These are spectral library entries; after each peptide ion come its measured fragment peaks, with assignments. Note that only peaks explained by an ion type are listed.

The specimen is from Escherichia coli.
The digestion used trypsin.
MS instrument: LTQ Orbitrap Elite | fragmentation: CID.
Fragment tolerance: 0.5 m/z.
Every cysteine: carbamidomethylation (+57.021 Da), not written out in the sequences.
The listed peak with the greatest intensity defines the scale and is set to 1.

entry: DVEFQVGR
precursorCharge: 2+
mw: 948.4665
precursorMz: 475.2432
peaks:
186.96(0.93) (a2)
197.01(0.92) (b2-18)
214.97(1.00) (b2)
231.97(0.37) (y2)
331.09(0.27) (y3)
344.04(0.33) (b3)
459.14(0.27) (y4)
491.05(0.15) (b4)
606.20(0.61) (y5)
619.11(0.24) (b5)
735.24(0.87) (y6)
END
Chance of being right: 0.99

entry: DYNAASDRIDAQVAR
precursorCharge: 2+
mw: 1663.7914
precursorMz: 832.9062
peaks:
456.10(0.13) (y4-17)
457.10(0.03) (y4-17 iso1)
463.99(0.07) (b4)
464.87(0.16) (y8^2)
473.02(0.03) (y4)
544.17(1.00) (y5)
545.12(0.12) (y5 iso1)
605.19(0.05) (b6-17)
641.16(0.04) (y6-18)
659.24(0.09) (y6)
772.24(0.06) (y7)
775.44(0.39) (y14^2)
1006.29(0.12) (b9)
1113.45(0.05) (y10-17)
1114.52(0.03) (y10-17 iso1)
1121.31(0.59) (b10)
1122.35(0.28) (b10 iso1)
1184.45(0.08) (y11-17)
1192.36(0.02) (b11)
1320.35(0.04) (b12)
1321.48(0.04) (b12 iso1)
1490.47(0.05) (b14)
1491.58(0.06) (b14 iso1)
END
Chance of being right: 0.99